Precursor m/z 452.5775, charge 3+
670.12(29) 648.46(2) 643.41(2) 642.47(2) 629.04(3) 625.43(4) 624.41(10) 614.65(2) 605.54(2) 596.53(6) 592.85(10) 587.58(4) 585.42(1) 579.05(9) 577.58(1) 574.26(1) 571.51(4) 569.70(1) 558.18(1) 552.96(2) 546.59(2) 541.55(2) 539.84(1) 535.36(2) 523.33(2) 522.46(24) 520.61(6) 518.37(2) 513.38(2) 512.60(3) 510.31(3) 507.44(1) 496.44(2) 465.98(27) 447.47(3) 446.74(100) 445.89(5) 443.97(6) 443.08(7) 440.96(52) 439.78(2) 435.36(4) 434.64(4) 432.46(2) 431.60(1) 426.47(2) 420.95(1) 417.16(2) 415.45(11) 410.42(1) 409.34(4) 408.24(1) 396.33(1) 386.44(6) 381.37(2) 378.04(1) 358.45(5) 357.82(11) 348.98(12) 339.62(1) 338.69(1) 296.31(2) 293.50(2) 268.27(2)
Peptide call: QAILTDEHTISK
Probability correct: 99%
Mods: none; Precursor mass error: +1.1 ppm; Stretches of unproven order: Q1-A2, E7-K12
Identified fragments: 446.74 -> prec-H2O^3+, 465.98 -> y8^2+, 522.46 -> y9^2+, 348.98 -> y6-H2O^2+ or y9^3+, 357.82 -> y6^2+, 415.45 -> y7^2+, 624.41 -> b6-H2O, 579.05 -> y10^2+, 625.43 -> b6-H2O isotope

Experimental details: Taxonomy: Magallana gigas. The proteins were cleaved with trypsin. Fragments were measured at unit resolution, so match them within 0.5 m/z.